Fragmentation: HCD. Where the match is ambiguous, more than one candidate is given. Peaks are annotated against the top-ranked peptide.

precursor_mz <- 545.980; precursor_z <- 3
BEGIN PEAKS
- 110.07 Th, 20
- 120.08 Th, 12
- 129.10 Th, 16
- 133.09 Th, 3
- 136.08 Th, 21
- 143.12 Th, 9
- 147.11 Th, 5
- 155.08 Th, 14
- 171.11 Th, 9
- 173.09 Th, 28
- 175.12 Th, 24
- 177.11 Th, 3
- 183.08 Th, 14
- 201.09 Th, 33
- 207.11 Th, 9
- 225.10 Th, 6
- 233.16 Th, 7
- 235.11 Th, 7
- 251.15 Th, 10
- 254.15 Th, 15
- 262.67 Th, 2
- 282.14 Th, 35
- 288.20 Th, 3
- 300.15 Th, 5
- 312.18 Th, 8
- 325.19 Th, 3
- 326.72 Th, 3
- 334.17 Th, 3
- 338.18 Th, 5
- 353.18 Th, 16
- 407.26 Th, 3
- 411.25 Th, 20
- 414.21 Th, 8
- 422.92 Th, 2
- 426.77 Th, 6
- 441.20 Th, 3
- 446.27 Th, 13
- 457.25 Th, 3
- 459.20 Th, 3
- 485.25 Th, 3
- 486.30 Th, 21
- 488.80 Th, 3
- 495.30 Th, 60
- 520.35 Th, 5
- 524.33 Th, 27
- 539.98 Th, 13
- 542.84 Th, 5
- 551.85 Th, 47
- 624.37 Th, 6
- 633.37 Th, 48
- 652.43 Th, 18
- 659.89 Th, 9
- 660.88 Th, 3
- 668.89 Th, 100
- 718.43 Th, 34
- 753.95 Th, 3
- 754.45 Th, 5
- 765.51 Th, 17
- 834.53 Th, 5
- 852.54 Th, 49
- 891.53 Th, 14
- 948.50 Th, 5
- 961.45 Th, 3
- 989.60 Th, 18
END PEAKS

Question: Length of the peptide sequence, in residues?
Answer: 14 amino acid residues.

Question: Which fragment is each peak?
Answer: 110.07 imm H, 136.08 imm Y, 143.12 int AV-CO, 171.11 int AV, 173.09 a(2), 175.12 y(1), 183.08 b(2)-H2O, 201.09 b(2), 207.11 int AY-CO, 225.10 int HS, 235.11 int AY, 251.15 int LH, 262.67 y(4)^2, 282.14 b(3)-H2O, 300.15 b(3), 312.18 y(2), 326.72 y(5)^2, 334.17 int VAY, 338.18 int LHS, 353.18 b(4)-H2O, 411.25 y(3), 414.21 int YLH, 426.77 y(7)^2, 446.27 y(11)^3, 485.25 int AYLH, 486.30 y(8)-H2O^2, 495.30 y(8)^2, 524.33 y(4), 539.98 prec-H2O^3, 542.84 y(9)-H2O^2, 551.85 y(9)^2, 624.37 y(10)-H2O^2, 633.37 y(10)^2, 652.43 y(5), 659.89 y(11)-H2O^2, 668.89 y(11)^2, 718.43 y(12)^2, 753.95 y(13)^2, 765.51 y(6), 834.53 y(7)-H2O, 852.54 y(7), 989.60 y(8)

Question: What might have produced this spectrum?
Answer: EAVAYLHSLKIVHR, very high, 99%